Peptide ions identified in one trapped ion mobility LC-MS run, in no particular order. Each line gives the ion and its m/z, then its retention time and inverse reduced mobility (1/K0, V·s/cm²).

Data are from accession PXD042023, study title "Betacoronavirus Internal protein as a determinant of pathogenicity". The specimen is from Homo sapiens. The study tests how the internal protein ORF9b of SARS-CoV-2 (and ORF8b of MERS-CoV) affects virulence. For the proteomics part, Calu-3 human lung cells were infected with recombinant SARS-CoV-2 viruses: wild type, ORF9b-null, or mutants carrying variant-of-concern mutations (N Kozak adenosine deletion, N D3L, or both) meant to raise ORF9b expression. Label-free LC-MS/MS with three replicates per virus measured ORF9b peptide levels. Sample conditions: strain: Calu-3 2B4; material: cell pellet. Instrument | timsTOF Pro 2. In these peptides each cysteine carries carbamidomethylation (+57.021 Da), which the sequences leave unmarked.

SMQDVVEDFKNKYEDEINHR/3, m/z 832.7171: 40.4 min, 1/K0 1.019
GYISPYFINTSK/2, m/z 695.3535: 38.3 min, 1/K0 0.977
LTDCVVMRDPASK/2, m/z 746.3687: 22.7 min, 1/K0 1.016
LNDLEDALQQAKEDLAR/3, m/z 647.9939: 44.8 min, 1/K0 0.884
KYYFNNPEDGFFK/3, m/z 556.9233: 37.2 min, 1/K0 0.793
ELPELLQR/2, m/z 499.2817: 34.8 min, 1/K0 0.837
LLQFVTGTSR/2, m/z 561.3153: 33.4 min, 1/K0 0.875
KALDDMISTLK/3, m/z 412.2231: 33.6 min, 1/K0 0.727
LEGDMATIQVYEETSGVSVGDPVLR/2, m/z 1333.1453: 47.6 min, 1/K0 1.322
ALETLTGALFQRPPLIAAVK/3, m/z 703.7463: 49.1 min, 1/K0 0.889
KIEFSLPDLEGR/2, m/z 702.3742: 40.9 min, 1/K0 0.981
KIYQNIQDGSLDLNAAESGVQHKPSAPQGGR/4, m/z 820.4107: 29.5 min, 1/K0 0.977
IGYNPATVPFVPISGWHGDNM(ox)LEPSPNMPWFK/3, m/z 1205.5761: 52.5 min, 1/K0 1.111
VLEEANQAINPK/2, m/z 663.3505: 23.0 min, 1/K0 0.957
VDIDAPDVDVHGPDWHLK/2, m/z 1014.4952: 38.4 min, 1/K0 1.165
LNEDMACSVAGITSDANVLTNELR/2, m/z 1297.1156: 49.4 min, 1/K0 1.341